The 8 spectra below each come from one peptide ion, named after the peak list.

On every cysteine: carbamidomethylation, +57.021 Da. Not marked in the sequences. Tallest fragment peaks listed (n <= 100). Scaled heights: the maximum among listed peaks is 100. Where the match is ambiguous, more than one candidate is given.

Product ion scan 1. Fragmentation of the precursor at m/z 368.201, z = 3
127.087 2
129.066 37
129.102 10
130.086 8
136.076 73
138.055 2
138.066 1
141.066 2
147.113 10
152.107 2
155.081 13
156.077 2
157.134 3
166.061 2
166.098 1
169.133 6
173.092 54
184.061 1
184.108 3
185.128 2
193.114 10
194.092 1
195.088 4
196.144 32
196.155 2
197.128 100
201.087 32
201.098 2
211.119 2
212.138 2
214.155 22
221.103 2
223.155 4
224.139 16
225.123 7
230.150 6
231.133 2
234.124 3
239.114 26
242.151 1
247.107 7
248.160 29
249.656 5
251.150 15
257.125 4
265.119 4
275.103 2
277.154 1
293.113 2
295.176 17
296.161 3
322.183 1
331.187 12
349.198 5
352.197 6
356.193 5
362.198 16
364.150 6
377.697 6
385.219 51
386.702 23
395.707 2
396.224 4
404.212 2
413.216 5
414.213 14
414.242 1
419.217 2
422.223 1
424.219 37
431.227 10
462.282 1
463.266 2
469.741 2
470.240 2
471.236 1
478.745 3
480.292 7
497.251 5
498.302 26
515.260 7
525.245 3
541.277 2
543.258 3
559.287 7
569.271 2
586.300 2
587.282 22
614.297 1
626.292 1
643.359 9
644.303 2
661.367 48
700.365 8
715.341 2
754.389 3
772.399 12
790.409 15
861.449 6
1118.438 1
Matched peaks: 147.113 y1 | 248.160 y2 | 385.219 y3 | 193.114 y3(2+) | 498.302 y4 | 249.656 y4(2+) | 661.367 y5 | 331.187 y5(2+) | 790.409 y6 | 395.707 y6(2+) | 861.449 y7 | 431.227 y7(2+) | 242.151 b2 | 478.745 b8(2+) | 129.102 y1-H2O | 130.086 y1-NH3 | 230.150 y2-H2O | 231.133 y2-NH3 | 184.108 y3-H2O(2+) | 480.292 y4-H2O | 643.359 y5-H2O | 322.183 y5-H2O(2+) | 772.399 y6-H2O | 386.702 y6-H2O(2+) | 422.223 y7-H2O(2+) | 224.139 b2-H2O | 225.123 b2-NH3 | 295.176 b3-H2O | 296.161 b3-NH3 | 424.219 b4-H2O | 587.282 b5-H2O | 700.365 b6-H2O | 419.217 b7-H2O(2+) | 469.741 b8-H2O(2+) | 214.155 a2 | 362.198 p-H2O(3+) | 157.134 internal-IA-CO | 173.092 internal-AE-CO | 185.128 internal-IA | 201.087 internal-AE | 211.119 internal-HT-CO | 221.103 internal-HT-H2O | 223.155 internal-LH-CO | 239.114 internal-HT | 251.150 internal-LH | 265.119 internal-EY-CO | 275.103 internal-EY-H2O | 277.154 internal-YL | 293.113 internal-EY | 352.197 internal-LHT | 364.150 internal-AEY | 414.213 internal-YLH | 515.260 internal-YLHT | 543.258 internal-EYLH | 136.076 immonium Y
Possible identities:
- QIAEYLHTK, 0.99
Modified residues: none
Chemical formula: C50H79N13O15
Theoretical neutral mass: 1101.5819 Da
Bonds covered: 7 of 8
Measured neutral mass: 1101.581 Da

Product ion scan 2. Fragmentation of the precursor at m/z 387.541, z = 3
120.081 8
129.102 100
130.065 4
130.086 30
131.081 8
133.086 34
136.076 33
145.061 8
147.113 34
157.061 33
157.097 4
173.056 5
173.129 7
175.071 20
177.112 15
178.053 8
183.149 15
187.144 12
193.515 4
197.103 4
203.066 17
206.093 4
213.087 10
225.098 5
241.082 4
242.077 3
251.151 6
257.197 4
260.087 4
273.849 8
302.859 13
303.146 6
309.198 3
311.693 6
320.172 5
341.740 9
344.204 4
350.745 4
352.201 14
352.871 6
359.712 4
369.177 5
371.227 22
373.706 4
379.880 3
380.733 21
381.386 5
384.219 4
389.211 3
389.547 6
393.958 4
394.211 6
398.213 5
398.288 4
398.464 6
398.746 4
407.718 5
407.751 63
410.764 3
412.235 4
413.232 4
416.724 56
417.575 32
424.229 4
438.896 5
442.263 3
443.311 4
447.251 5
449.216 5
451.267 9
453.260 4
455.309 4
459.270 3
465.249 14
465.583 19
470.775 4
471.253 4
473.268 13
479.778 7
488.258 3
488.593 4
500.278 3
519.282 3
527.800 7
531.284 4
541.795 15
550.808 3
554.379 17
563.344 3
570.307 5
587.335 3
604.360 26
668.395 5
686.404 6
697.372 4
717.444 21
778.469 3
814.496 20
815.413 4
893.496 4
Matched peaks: 147.113 y1 | 604.360 y5 | 717.444 y6 | 814.496 y7 | 407.751 y7(2+) | 451.267 y8(2+) | 479.778 y9(2+) | 203.066 b2 | 260.087 b3 | 129.102 y1-H2O | 130.086 y1-NH3 | 455.309 y4-H2O | 587.335 y5-NH3 | 442.263 y8-H2O(2+) | 470.775 y9-H2O(2+) | 242.077 b3-H2O | 175.071 a2 | 668.395 internal-PIMRGL
Possible identities:
- SDGSPIMRGLK, 0.99
Modified residues: none
Chemical formula: C48H85N15O16S
Theoretical neutral mass: 1159.6019 Da
Bonds covered: 6 of 10
Measured neutral mass: 1159.601 Da

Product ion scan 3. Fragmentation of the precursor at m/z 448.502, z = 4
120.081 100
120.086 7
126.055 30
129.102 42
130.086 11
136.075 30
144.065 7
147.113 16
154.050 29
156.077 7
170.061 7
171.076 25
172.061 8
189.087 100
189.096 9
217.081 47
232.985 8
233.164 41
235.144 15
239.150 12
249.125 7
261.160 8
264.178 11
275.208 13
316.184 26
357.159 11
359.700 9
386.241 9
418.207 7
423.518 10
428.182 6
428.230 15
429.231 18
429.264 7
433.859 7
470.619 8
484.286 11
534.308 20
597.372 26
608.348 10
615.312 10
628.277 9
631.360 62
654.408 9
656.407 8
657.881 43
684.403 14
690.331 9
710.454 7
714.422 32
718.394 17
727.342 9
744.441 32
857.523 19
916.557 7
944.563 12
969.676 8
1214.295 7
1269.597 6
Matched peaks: 147.113 y1 | 275.208 y2 | 534.308 y4 | 631.360 y5 | 316.184 y5(2+) | 718.394 y6 | 359.700 y6(2+) | 608.348 y10(2+) | 657.881 y11(2+) | 714.422 y12(2+) | 217.081 b2 | 129.102 y1-H2O | 130.086 y1-NH3 | 386.241 y3-NH3 | 189.087 a2 | 233.164 internal-FI-CO | 261.160 internal-FI | 357.159 internal-PMQ | 484.286 internal-VRVE | 120.081 immonium F
Possible identities:
- SEFIVRVELSPMQKK, 0.99
Modified residues: none
Chemical formula: C80H135N21O23S
Theoretical neutral mass: 1789.9760 Da
Bonds covered: 9 of 14
Measured neutral mass: 1789.979 Da

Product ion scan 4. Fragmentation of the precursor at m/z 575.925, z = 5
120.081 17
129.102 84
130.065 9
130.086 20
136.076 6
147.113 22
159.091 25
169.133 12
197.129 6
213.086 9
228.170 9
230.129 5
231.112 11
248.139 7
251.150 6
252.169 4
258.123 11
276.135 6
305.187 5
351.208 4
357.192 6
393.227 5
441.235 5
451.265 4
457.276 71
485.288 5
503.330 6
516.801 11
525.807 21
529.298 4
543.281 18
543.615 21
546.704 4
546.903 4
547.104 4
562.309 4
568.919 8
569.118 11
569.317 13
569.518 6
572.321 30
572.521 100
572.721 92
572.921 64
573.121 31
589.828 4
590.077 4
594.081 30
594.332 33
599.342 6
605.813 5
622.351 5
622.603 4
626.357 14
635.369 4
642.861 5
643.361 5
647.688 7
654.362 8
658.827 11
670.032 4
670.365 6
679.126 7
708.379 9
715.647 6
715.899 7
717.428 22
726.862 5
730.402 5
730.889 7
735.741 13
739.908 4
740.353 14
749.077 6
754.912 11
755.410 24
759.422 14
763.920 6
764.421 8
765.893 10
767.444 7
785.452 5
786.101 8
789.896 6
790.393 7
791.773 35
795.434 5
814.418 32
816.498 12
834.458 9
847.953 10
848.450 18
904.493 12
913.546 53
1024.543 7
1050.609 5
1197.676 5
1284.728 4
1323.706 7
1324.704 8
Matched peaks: 147.113 y1 | 503.330 y4 | 252.169 y4(2+) | 717.428 y6 | 816.498 y7 | 913.546 y8 | 457.276 y8(2+) | 305.187 y8(3+) | 1050.609 y9 | 525.807 y9(2+) | 739.908 y12(2+) | 735.741 y18(3+) | 759.422 y19(3+) | 276.135 b2 | 635.369 b11(2+) | 763.920 b13(2+) | 129.102 y1-H2O | 130.086 y1-NH3 | 516.801 y9-H2O(2+) | 258.123 b2-H2O | 357.192 b3-H2O | 485.288 b4-H2O | 654.362 b6-NH3 | 767.444 b7-NH3 | 754.912 b13-H2O(2+) | 755.410 b13-NH3(2+) | 847.953 b14-H2O(2+) | 848.450 b14-NH3(2+) | 904.493 b15-H2O(2+) | 248.139 a2 | 572.321 p-H2O(5+) | 572.521 p-NH3(5+) | 169.133 internal-PV-CO | 197.129 internal-PV | 228.170 internal-VK | 251.150 internal-IH | 120.081 immonium F | 159.091 immonium W | 572.721 p-NH3(5+) M+1 | 572.921 p-NH3(5+) M+2 | 573.121 p-NH3(5+) M+3 | 764.421 b13(2+) M+1
Possible identities:
- QFVKPAIERSIQEWIHPVVDRSIK, 0.99
Modified residues: none
Chemical formula: C132H211N37O35
Theoretical neutral mass: 2874.5868 Da
Bonds covered: 12 of 23
Measured neutral mass: 2874.589 Da

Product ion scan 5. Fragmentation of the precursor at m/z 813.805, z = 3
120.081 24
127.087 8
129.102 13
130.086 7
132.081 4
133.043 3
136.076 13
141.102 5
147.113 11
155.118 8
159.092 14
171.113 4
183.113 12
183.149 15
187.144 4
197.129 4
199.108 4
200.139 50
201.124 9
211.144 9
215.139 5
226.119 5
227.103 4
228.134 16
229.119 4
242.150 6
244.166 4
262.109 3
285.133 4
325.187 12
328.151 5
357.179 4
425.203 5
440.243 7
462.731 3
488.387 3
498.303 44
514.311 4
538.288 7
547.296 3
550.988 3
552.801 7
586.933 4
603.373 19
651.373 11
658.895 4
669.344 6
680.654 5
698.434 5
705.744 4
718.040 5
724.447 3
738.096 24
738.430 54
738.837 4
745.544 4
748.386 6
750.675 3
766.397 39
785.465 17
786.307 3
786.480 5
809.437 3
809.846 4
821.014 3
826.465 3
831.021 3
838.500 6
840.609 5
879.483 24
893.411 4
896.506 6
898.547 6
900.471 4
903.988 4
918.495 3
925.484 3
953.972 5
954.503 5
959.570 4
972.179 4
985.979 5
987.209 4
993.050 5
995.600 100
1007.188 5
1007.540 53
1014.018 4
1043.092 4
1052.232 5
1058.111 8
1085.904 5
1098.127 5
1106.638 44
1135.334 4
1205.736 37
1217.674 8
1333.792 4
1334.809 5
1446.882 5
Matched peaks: 147.113 y1 | 244.166 y2 | 514.311 y4 | 698.434 y6 | 785.465 y7 | 898.547 y8 | 995.600 y9 | 498.303 y9(2+) | 1205.736 y11 | 603.373 y11(2+) | 1333.792 y12 | 1446.882 y13 | 1058.111 y19(2+) | 705.744 y19(3+) | 1106.638 y20(2+) | 738.096 y20(3+) | 228.134 b2 | 325.187 b3 | 129.102 y1-H2O | 130.086 y1-NH3 | 658.895 y12-NH3(2+) | 1098.127 y20-NH3(2+) | 748.386 b7-NH3 | 200.139 a2 | 171.113 internal-PT-CO | 183.113 internal-IS-H2O | 183.149 internal-LP-CO | 199.108 internal-PT | 201.124 internal-IS | 211.144 internal-LP | 226.119 internal-QP | 229.119 internal-LD | 242.150 internal-LQ | 328.151 internal-PTE | 357.179 internal-DLQ | 425.203 internal-PPTE | 538.288 internal-PPTEL | 651.373 internal-PPTELL | 669.344 internal-PTELLD | 738.430 y20(3+) M+1
Possible identities:
- NLPPTELLDLQPLPISALRNPK, 0.99
Modified residues: none
Chemical formula: C111H187N29O32
Theoretical neutral mass: 2438.3897 Da
Bonds covered: 12 of 21
Measured neutral mass: 2438.393 Da

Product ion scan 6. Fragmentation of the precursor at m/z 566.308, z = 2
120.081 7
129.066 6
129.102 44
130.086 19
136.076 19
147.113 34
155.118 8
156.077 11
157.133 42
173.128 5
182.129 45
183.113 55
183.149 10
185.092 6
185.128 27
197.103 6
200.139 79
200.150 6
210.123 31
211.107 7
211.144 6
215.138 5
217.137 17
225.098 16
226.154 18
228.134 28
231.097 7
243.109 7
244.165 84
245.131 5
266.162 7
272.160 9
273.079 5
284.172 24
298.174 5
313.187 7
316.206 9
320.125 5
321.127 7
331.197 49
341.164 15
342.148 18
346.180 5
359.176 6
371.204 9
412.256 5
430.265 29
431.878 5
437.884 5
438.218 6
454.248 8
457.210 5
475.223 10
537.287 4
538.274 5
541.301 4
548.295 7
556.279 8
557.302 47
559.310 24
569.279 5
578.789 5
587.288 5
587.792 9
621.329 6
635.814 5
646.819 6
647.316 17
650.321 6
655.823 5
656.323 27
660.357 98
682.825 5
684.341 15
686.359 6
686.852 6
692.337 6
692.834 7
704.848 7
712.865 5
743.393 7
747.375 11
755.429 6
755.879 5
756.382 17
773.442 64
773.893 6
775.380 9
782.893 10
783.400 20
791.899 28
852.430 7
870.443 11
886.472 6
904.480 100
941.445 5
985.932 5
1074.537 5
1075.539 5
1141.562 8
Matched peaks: 147.113 y1 | 244.165 y2 | 331.197 y3 | 430.265 y4 | 559.310 y5 | 660.357 y6 | 773.442 y7 | 904.480 y8 | 228.134 b2 | 359.176 b3 | 129.102 y1-H2O | 130.086 y1-NH3 | 226.154 y2-H2O | 313.187 y3-H2O | 412.256 y4-H2O | 541.301 y5-H2O | 755.429 y7-H2O | 886.472 y8-H2O | 210.123 b2-H2O | 211.107 b2-NH3 | 341.164 b3-H2O | 342.148 b3-NH3 | 454.248 b4-H2O | 556.279 b5-NH3 | 684.341 b6-H2O | 783.400 b7-H2O | 870.443 b8-H2O | 200.139 a2 | 557.302 p-H2O(2+) | 185.092 internal-SP | 215.138 internal-LT | 217.137 internal-ML-CO | 231.097 internal-TE | 245.131 internal-ML | 346.180 internal-MLT | 475.223 internal-MLTE
Possible identities:
- QVMLTEVSPK, 0.99
Modified residues: none
Chemical formula: C49H86N12O16S
Theoretical neutral mass: 1130.6005 Da
Bonds covered: 8 of 9
Measured neutral mass: 1130.601 Da

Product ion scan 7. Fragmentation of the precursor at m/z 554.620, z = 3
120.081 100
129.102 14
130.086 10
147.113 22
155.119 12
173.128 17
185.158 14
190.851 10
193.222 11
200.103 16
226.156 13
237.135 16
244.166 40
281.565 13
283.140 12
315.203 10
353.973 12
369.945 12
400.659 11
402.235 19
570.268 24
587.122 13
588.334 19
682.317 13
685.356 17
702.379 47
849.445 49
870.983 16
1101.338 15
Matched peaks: 147.113 y1 | 244.166 y2 | 315.203 y3 | 402.235 y4 | 588.334 y6 | 702.379 y7 | 849.445 y8 | 200.103 b2 | 129.102 y1-H2O | 130.086 y1-NH3 | 226.156 y2-H2O | 685.356 y7-NH3 | 283.140 b3-H2O | 682.317 b7-H2O | 120.081 immonium F
Possible identities:
- AQTVADNIFNSVSAPK, 0.99
Modified residues: none
Chemical formula: C72H116N20O25
Theoretical neutral mass: 1660.8420 Da
Bonds covered: 8 of 15
Measured neutral mass: 1660.838 Da

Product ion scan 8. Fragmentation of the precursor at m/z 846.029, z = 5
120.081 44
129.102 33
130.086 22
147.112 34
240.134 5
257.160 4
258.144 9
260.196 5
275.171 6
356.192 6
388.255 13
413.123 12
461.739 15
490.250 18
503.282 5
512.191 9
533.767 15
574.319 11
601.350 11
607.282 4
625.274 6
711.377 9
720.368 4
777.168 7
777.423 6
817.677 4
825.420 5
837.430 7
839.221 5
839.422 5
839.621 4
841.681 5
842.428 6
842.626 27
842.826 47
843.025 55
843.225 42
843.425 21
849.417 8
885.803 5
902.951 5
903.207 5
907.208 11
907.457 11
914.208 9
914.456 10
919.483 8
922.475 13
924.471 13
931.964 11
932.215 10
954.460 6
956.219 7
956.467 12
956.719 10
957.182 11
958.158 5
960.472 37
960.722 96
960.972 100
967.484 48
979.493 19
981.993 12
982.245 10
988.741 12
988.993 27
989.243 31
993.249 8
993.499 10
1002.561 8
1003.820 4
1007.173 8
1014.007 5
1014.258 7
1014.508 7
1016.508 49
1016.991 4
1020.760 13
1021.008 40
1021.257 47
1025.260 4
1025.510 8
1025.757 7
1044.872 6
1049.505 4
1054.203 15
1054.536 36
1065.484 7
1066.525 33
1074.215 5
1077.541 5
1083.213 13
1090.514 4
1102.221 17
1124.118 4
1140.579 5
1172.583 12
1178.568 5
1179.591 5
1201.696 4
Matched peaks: 147.112 y1 | 275.171 y2 | 388.255 y3 | 503.282 y4 | 574.319 y5 | 711.377 y6 | 356.192 y6(2+) | 825.420 y7 | 922.475 y8 | 461.739 y8(2+) | 979.493 y9 | 490.250 y9(2+) | 1066.525 y10 | 533.767 y10(2+) | 607.282 b5 | 720.368 b6 | 849.417 b7 | 1065.484 b9 | 1178.568 b10 | 924.471 b24(3+) | 967.484 b25(3+) | 1016.508 b26(3+) | 1054.203 b27(3+) | 1083.213 b28(3+) | 1102.221 b29(3+) | 1172.583 b31(3+) | 129.102 y1-H2O | 130.086 y1-NH3 | 257.160 y2-H2O | 258.144 y2-NH3 | 1049.505 y10-NH3 | 842.428 p-H2O(5+) | 842.626 p-NH3(5+) | 120.081 immonium F | 842.826 p-NH3(5+) M+1 | 843.025 p-NH3(5+) M+2 | 843.225 p-NH3(5+) M+3 | 1054.536 b27(3+) M+1
Possible identities:
- ARESYIESELIYAYARTGRLADLEEFISGPNHADIQK, 0.99
Modified residues: none
Chemical formula: C187H289N51O61
Theoretical neutral mass: 4225.1080 Da
Bonds covered: 18 of 36
Measured neutral mass: 4225.109 Da

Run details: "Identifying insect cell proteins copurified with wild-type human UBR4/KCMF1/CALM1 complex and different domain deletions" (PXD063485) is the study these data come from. Biological source: Trichoplusia ni. Conditions of this sample: strain: High Five cells; material: purified recombinant human UBR4/KCMF1/CALM1 complex with copurified insect proteins; extract: HisTrap affinity and size-exclusion purification. Digested with trypsin. Mass spectrometer: Orbitrap Exploris 480. Fragmentation method: HCD.